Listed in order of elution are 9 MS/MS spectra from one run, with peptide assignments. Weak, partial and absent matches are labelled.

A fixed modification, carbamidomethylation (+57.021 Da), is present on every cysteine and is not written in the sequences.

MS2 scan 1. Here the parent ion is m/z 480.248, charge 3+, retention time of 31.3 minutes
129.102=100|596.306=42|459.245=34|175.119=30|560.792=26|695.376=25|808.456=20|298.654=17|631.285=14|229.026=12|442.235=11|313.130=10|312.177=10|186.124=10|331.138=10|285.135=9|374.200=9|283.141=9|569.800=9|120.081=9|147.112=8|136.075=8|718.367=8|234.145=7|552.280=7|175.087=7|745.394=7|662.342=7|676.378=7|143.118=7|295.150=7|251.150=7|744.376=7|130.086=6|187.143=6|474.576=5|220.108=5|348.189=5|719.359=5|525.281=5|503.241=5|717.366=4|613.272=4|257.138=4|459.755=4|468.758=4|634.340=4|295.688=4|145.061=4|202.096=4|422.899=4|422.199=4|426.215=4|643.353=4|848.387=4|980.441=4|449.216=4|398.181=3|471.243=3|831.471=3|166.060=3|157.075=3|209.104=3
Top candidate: DGKW(ox)QIVHFHR
How sure: 0.90
Peak identities: 175.12 is y1, 312.18 is y2, 459.25 is y3, 596.31 is y4, 298.65 is y4(2+), 695.38 is y5, 348.19 is y5(2+), 808.46 is y6, 468.76 is y7(2+), 569.80 is y8(2+), 422.90 is y9(3+), 631.29 is b5, 744.38 is b6, 295.15 is y2-NH3, 283.14 is b3-H2O, 613.27 is b5-H2O, 145.06 is a2, 474.58 is precursor-NH3(3+), 120.08 is imm. F

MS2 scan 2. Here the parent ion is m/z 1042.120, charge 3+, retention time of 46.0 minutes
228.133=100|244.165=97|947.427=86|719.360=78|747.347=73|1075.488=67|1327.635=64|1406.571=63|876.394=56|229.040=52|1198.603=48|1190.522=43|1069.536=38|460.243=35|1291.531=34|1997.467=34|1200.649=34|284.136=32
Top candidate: VQILERNESEECTEDTDQAEGTESEPK picked at isotope +1
How sure: 0.90
Peak identities: 244.17 is y2, 460.24 is y4, 747.35 is y7, 876.39 is y8, 947.43 is y9, 1075.49 is y10, 1190.52 is y11, 1406.57 is y13, 228.13 is b2, 1198.60 is b10, 1327.64 is b11

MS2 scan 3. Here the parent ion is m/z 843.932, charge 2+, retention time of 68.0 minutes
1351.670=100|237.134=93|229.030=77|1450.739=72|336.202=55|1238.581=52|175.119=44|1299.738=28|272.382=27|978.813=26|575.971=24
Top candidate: VHVIGEDAACIAYIR
How sure: 0.90
Peak identities: 175.12 is y1, 1238.58 is y11, 1351.67 is y12, 1450.74 is y13, 237.13 is b2, 336.20 is b3

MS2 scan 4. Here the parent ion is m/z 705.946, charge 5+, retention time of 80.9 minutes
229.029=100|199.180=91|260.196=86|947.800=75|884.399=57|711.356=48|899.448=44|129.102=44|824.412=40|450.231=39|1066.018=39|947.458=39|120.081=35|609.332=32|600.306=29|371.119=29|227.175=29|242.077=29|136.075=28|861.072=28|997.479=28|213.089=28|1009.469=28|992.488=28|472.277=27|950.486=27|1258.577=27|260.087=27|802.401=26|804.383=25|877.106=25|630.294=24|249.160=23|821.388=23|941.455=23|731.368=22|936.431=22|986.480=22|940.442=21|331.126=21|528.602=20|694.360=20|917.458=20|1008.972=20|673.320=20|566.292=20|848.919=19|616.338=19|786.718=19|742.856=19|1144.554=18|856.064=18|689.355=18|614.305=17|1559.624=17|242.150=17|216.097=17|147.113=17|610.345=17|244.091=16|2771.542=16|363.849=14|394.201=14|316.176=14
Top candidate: LLQDSGAPDGTLN(deam)IIHGQHEAVNFICDHPDIK
How sure: 0.60
Other candidates: LLQDSGAPDGTLNIIHGQHEAVN(deam)FICDHPDIK, 0.20; LLQDSGAPDGTLNIIHGQHEAVNFICDHPDIK picked at isotope +1, 0.05
Peak identities under the best match: 147.11 is y1, 260.20 is y2, 472.28 is y4, 609.33 is y5, 884.40 is y7, 997.48 is y8, 1144.55 is y9, 1258.58 is y10, 940.44 is y16(2+), 1008.97 is y17(2+), 786.72 is y20(3+), 824.41 is y21(3+), 877.11 is y23(3+), 947.80 is y25(3+), 227.18 is b2, 614.31 is b6, 129.10 is y1-H2O, 936.43 is b10-H2O, 199.18 is a2, 216.10 is internal-SGA, 242.08 is internal-DSG-H2O, 260.09 is internal-DSG, 331.13 is internal-QDS, 120.08 is imm. F, 1009.47 is y17(2+)+i

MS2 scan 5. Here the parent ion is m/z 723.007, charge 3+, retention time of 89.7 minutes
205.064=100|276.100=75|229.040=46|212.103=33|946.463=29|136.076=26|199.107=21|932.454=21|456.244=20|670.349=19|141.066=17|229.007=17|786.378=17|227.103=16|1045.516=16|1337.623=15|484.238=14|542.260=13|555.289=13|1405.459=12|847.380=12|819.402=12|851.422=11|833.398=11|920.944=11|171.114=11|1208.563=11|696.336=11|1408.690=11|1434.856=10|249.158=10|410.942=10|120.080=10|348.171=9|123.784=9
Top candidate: M(ox)GAPESGLAEYLFDKHTLGD
How sure: 0.90
Peak identities: 542.26 is y5, 670.35 is y6, 932.45 is y8, 1045.52 is y9, 1337.62 is y11, 1408.69 is y12, 833.40 is y15(2+), 946.46 is y17(2+), 205.06 is b2, 276.10 is b3, 696.34 is y12-NH3(2+), 141.07 is b2-CH4SO, 212.10 is b3-CH4SO, 171.11 is internal-GL, 199.11 is internal-PE-CO, 227.10 is internal-PE, 484.24 is internal-PESGL, 120.08 is imm. F, 136.08 is imm. Y

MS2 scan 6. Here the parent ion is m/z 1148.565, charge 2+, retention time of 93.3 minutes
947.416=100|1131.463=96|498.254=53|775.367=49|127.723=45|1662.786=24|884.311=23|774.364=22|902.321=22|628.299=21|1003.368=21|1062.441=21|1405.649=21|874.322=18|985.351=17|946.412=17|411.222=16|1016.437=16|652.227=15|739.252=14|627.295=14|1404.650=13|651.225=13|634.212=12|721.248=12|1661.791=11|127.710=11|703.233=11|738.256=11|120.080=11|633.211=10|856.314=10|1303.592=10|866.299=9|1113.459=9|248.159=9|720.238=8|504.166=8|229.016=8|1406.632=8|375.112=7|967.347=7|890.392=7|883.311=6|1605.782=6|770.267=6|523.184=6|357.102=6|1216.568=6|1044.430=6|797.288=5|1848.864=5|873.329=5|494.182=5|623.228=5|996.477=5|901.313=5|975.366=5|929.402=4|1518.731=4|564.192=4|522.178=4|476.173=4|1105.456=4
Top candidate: LSFTSVGSITSGYSQSSQ(deam)VFGR
How sure: 0.30
Other candidates: LSFTSVGSITSGYSQ(deam)SSQVFGR, 0.25
The site of the modification is ambiguous.
Peak identities under the best match: 996.48 is y9, 1216.57 is y11, 1303.59 is y12, 1404.65 is y13, 1661.79 is y16, 120.08 is imm. F, 1405.65 is y13+i

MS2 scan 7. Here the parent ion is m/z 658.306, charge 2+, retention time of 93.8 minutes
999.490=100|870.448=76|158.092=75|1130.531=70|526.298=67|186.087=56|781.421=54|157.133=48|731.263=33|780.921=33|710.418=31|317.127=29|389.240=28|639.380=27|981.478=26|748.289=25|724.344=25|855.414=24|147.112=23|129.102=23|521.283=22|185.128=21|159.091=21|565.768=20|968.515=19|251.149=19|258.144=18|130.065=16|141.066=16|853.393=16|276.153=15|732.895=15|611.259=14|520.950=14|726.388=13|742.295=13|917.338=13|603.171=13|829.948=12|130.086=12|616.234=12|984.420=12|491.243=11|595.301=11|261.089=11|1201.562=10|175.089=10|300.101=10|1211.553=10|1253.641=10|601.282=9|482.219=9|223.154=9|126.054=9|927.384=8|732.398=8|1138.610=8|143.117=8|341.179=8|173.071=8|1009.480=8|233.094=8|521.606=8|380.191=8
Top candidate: NAMECALHLEK
How sure: 0.99
Peak identities: 147.11 is y1, 276.15 is y2, 389.24 is y3, 526.30 is y4, 639.38 is y5, 710.42 is y6, 870.45 is y7, 999.49 is y8, 1130.53 is y9, 565.77 is y9(2+), 1201.56 is y10, 601.28 is y10(2+), 186.09 is b2, 317.13 is b3, 927.38 is b8, 129.10 is y1-H2O, 130.09 is y1-NH3, 258.14 is y2-H2O, 981.48 is y8-H2O, 491.24 is y8-H2O(2+), 300.10 is b3-NH3, 158.09 is a2, 157.13 is internal-AL-CO, 185.13 is internal-AL, 223.15 is internal-LH-CO, 233.09 is internal-ME-CO, 251.15 is internal-LH, 261.09 is internal-ME, 380.19 is internal-HLE, 482.22 is internal-CALH

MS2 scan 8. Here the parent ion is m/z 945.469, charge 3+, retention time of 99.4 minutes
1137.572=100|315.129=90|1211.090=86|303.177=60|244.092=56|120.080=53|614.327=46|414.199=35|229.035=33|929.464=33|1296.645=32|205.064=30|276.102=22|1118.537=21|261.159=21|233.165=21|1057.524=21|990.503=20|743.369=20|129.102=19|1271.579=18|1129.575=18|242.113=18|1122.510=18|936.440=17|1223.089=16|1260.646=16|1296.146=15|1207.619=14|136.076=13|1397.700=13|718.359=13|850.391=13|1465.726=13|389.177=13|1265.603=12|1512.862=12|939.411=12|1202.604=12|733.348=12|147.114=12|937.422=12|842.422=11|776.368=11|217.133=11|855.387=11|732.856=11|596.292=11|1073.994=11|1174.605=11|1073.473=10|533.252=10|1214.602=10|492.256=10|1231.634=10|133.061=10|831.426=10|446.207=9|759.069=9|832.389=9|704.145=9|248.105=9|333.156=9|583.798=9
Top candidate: DQAVFPQNGLVVSSVDVQSVEPVDQR with a sodium ion in place of a proton (+21.982 Da) (unlocalised)
How sure: 0.40
Peak identities: 303.18 is y2, 614.33 is y5, 743.37 is y6, 842.42 is y7, 929.46 is y8, 1057.52 is y9, 1137.57 is y21(2+), 1211.09 is y22(2+), 1260.65 is y23(2+), 1296.15 is y24(2+), 244.09 is b2, 315.13 is b3, 414.20 is b4, 1202.60 is y22-NH3(2+), 120.08 is imm. F, 1296.65 is y24(2+)+i

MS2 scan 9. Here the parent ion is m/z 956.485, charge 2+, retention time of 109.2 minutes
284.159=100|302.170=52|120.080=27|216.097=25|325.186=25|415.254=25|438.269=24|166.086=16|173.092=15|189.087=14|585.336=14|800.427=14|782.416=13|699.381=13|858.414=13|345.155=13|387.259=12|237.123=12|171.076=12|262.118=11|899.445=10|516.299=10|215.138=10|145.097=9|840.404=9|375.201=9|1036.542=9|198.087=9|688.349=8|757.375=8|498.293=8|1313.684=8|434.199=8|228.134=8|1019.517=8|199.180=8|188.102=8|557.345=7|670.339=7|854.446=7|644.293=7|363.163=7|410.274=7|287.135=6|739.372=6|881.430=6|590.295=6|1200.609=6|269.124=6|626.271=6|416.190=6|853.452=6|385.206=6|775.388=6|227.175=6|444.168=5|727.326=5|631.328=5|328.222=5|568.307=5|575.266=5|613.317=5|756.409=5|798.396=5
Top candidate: STLITDGSTPINLFNTAF
How sure: 0.99
Peak identities: 166.09 is y1, 237.12 is y2, 1036.54 is y9, 189.09 is b2, 302.17 is b3, 415.25 is b4, 516.30 is b5, 631.33 is b6, 688.35 is b7, 775.39 is b8, 1200.61 is b12, 1313.68 is b13, 434.20 is y4-H2O, 1019.52 is y9-NH3, 171.08 is b2-H2O, 284.16 is b3-H2O, 498.29 is b5-H2O, 613.32 is b6-H2O, 670.34 is b7-H2O, 757.38 is b8-H2O, 858.41 is b9-H2O, 387.26 is a4, 145.10 is internal-TA-CO, 173.09 is internal-TA, 188.10 is internal-NT-CO, 198.09 is internal-NT-H2O, 199.18 is internal-LI-CO, 215.14 is internal-TL, 216.10 is internal-NT, 227.18 is internal-LI, 228.13 is internal-IN, 262.12 is internal-FN, 269.12 is internal-NTA-H2O, 287.14 is internal-NTA, 325.19 is internal-PIN, 328.22 is internal-TLI, 345.16 is internal-FNT-H2O, 363.16 is internal-FNT, 375.20 is internal-NLF, 438.27 is internal-PINL, 585.34 is internal-PINLF, 699.38 is internal-PINLFN, 120.08 is imm. F

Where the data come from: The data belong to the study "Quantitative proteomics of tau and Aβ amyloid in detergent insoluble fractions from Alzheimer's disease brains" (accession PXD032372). The sample comes from Homo sapiens. Sample conditions: material: frontal cortex; clinical group: Alzheimer's disease. enzyme=trypsin. Peptides were fragmented with HCD and the spectra were recorded on Orbitrap Eclipse.